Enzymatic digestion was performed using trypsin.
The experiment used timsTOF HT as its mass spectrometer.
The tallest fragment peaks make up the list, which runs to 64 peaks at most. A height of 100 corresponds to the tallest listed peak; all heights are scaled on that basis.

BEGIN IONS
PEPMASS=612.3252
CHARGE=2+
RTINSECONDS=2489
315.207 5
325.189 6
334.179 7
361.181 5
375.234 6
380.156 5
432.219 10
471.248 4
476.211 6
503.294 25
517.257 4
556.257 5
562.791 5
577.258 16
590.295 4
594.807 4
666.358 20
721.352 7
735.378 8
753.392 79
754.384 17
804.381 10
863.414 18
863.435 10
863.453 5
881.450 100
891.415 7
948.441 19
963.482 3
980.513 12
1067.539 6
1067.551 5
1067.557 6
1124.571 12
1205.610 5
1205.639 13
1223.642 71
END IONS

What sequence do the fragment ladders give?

Precursor m/z 612.3252 at 2+ works out to 1222.636 Da neutral mass.

y ladder, starting at 19.018 for water plus a proton, read from the C-terminus:
y 375.234: +356.216 = a gap, left open
y 503.294: +128.060 = Q
y 666.358: +163.064 = Y
y 753.392: +87.034 = S
y 881.450: +128.058 = Q
y 980.513: +99.063 = V
y 1067.551: +87.038 = S
y 1124.571: +57.020 = G
How far from the last y ion to MH+? 99.07 = V

Combined: VGSVQSYQ<gap 356.216>. These steps give only the mass of each gap.

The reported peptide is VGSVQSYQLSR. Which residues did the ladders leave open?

356.216: LSR, 356.217 by calculation
Peptide mass: 1222.631 Da (calculated).

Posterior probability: 99%
What each peak is: {"325.19": "b4-H2O", "375.23": "y3", "432.22": "y7-H2O^2", "503.29": "y4", "562.79": "y10^2", "666.36": "y5", "721.35": "b7", "735.38": "y6-H2O", "753.39": "y6", "863.44": "y7-H2O", "881.45": "y7", "963.48": "y8-NH3", "980.51": "y8", "1067.55": "y9", "1124.57": "y10", "1223.64": "precursor"}